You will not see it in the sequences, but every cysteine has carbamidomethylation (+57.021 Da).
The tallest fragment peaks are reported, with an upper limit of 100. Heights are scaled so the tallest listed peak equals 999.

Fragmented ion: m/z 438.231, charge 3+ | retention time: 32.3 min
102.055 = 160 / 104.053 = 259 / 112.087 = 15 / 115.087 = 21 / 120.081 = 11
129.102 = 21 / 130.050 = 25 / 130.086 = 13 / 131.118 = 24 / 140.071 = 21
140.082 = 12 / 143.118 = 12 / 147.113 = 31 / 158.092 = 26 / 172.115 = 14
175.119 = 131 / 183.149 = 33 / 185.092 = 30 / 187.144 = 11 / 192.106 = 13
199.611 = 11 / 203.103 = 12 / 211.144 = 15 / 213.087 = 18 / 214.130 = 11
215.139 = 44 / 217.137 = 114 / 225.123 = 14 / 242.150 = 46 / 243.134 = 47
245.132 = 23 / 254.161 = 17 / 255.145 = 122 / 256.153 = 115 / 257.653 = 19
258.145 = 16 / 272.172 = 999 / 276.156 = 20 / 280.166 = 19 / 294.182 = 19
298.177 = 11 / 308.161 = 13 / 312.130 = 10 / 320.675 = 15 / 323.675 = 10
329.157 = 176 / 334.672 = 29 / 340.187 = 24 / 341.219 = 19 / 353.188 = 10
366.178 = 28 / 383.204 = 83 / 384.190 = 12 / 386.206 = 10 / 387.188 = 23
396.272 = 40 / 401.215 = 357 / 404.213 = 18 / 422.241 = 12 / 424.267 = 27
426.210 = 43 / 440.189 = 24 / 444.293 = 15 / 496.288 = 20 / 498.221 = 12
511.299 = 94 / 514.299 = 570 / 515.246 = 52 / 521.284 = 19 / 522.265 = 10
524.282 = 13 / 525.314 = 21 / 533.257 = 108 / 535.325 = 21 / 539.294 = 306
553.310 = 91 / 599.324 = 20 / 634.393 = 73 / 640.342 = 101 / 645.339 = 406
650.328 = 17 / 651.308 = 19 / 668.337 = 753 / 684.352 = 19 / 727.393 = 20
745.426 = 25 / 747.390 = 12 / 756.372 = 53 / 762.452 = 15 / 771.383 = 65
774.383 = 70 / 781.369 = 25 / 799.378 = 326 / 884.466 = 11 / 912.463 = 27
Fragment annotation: y1 +R = 175.119, y2 +P = 272.172, y3 +E = 401.215, y4 +I = 514.299, y4²⁺ = 257.653, y5 +M = 645.339, y6 +E = 774.383, y10²⁺ = 599.324, b3 +N[Deamidated]GR = 329.157, b4 +P = 426.210, b5 +L = 539.294, b6 +E = 668.337, b6²⁺ = 334.672, b7 +M = 799.378, b8 +I = 912.463, y1-NH3 = 158.092, y2-H2O = 254.161, y2-NH3 = 255.145, y3-H2O = 383.204, y3-NH3 = 384.190, y3-H2O²⁺ = 192.106, y4-H2O = 496.288, y6-H2O = 756.372, b3-NH3 = 312.130, b5-H2O = 521.284, b5-NH3 = 522.265, b6-H2O = 650.328, b6-NH3 = 651.308, b7-H2O = 781.369, a5 = 511.299, a6 = 640.342, a7 = 771.383, a8 = 884.466, PL-CO internal = 183.149, PL internal = 211.144, GR internal = 214.130, LE-CO internal = 215.139, MI-CO internal = 217.137, LE-H2O internal = 225.123, LE internal = 243.134, MI internal = 245.132, PLE internal = 340.187, GRPL internal = 424.267, imm E = 102.055, imm M = 104.053, imm R-NH3 = 112.087
Proposed peptides:
1) N[Deamidated]GRPLEMIEPR: 0.99
Formula: C55H93N17O18S
Calculated mass: 1311.6605 Da
Cleavages seen: 9 of 10
Protein match: Small ribosomal subunit protein uS9 (RPS16, P62249)
Protein positions: 35-45
Taxon: Homo sapiens
Precursor neutral mass: 1311.671 Da
Residues whose order the peaks leave open: G2-R3

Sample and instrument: This sample is of Homo sapiens origin. Recorded for this sample: clinical group: histologically normal; time: adult; material: CD4+ T cells; extract: basic reversed-phase peptide fractionation; method: basic reversed-phase fractionation, LTQ Orbitrap Velos; fraction: 15. Peptide fragmentation: HCD.